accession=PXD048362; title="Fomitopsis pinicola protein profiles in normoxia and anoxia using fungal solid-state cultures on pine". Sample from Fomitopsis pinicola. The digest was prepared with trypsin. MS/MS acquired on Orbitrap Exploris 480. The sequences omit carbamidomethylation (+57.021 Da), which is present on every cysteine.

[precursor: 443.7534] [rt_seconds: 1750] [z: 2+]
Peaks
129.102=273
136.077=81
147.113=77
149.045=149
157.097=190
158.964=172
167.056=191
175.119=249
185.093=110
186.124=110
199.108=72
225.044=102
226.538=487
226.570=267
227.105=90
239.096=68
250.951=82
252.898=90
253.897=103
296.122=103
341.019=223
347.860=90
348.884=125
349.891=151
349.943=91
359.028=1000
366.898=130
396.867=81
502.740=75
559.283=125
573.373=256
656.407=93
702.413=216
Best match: SPETIALR
Match confidence: strong, 90%
Mods: none | Chemical formula: C38H67N11O13 | Theoretical neutral mass: 885.4920 Da
Peak assignments: a2 157.097, y1 175.119, b2 185.093, b3-18 296.122, y5 573.373, y6 702.413